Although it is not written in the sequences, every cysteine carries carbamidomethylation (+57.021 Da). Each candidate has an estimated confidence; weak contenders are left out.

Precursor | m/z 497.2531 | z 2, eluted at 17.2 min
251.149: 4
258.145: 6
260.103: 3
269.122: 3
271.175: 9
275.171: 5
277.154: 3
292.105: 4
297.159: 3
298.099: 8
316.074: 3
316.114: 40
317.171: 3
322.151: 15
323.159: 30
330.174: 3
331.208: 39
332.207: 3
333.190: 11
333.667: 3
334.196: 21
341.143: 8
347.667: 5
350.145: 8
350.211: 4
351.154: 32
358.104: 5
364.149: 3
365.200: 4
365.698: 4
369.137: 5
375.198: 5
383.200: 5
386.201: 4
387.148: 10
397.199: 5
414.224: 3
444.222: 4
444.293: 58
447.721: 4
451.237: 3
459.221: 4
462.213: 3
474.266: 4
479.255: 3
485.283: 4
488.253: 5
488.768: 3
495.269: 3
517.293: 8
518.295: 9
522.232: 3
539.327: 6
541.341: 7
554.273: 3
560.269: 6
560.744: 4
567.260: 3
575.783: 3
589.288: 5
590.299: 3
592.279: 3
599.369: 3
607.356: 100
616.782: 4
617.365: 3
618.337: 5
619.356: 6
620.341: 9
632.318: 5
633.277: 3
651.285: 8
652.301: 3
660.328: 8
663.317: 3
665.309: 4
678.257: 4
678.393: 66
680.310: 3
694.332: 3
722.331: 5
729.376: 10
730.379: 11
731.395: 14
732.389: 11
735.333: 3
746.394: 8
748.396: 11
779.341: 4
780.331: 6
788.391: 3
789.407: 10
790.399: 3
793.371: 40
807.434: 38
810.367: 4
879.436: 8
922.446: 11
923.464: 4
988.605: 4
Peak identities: 331.208 (y(3)) | 444.293 (y(4)) | 607.356 (y(5)) | 678.393 (y(6)) | 807.434 (y(7)) | 316.114 (b(3)) | 387.148 (b(4)) | 298.099 (b(3)-H2O) | 369.137 (b(4)-H2O) | 488.253 (p-H2O^2) | 277.154 (internal YL) | 364.149 (internal EAY)
Top hit: ADEAYLVGR (high, 99%)
Mods: none | Monoisotopic mass: 992.4927 Da | Explained intensity: 40% | Cleavages seen: 5 of 8 | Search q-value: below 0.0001

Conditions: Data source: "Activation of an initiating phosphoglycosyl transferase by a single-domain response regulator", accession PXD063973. The specimen is from Myxococcus xanthus DK 1622. Sample conditions: strain: DK1622 background; material: cells. The digestion used trypsin. The fragmentation method was HCD, and the measurements were made on Orbitrap Exploris 480.